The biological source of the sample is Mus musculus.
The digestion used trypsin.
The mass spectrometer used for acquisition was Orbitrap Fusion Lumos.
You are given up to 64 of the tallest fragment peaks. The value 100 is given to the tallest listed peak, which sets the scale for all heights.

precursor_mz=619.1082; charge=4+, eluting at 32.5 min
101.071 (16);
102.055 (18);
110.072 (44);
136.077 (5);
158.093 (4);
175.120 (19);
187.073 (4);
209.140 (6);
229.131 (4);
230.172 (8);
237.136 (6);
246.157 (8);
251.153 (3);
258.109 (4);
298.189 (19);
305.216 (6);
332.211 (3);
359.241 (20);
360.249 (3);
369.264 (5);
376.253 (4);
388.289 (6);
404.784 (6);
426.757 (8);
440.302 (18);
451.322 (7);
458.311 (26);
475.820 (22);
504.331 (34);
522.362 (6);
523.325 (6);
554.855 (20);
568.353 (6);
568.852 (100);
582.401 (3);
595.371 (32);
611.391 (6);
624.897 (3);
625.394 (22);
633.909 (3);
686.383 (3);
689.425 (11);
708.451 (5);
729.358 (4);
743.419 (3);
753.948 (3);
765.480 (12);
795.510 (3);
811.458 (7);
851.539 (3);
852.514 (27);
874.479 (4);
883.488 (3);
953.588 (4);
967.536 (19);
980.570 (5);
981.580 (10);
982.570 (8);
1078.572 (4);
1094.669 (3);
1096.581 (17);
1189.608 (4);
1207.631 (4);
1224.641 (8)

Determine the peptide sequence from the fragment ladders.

In neutral form, the 4+ precursor at m/z 619.1082 has a mass of 2472.404 Da.

y series from the C-terminal end, starting value H2O + H+ (19.018):
y1 175.120: +156.102 = R
y2 246.157: +71.037 = A
y3 359.241: +113.084 = L/I
y4 458.311: +99.070 = V
y5 595.371: +137.060 = H
y6 708.451: +113.080 = L/I
y7 765.480: +57.029 = G
y8 852.514: +87.034 = S
y9 967.536: +115.022 = D
y10 1096.581: +129.045 = E
y11 1224.641: +128.060 = Q
MH+ exceeds the last y ion by 1248.77, corresponding to an unassigned stretch

Sequence with mass gaps: <1248.77>QEDSGLHVLAR. L = Leu or Ile.

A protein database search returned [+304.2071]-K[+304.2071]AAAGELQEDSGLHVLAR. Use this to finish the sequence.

The gap of 1248.77 is [+304.2071]-K[+304.2071]AAAGEL, calculated 1248.769.
The whole peptide comes to 2472.395 Da, against 2472.404 measured.

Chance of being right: 0.99
What each peak is:
* 101.07 = imm Q
* 102.06 = imm E
* 110.07 = imm H
* 158.09 = y1-NH3
* 175.12 = y1
* 187.07 = int(GE)
* 209.14 = int(HV-CO)
* 229.13 = y2-NH3
* 237.14 = int(HV)
* 246.16 = y2
* 251.15 = int(LH)
* 258.11 = int(QE)
* 298.19 = y5++
* 305.22 = whole tag
* 359.24 = y3
* 369.26 = b1++
* 404.78 = b2++
* 426.76 = y8++
* 440.30 = b3++
* 458.31 = y4
* 475.82 = b4++
* 504.33 = b5++
* 568.85 = b6++
* 595.37 = y5
* 625.39 = b7++
* 689.43 = b8++
* 708.45 = y6
* 743.42 = b16+++
* 753.95 = b9++
* 765.48 = y7
* 811.46 = b10++
* 852.51 = y8
* 874.48 = b12-H2O++
* 883.49 = b12++
* 967.54 = y9
* 1078.57 = y10-H2O
* 1096.58 = y10
* 1224.64 = y11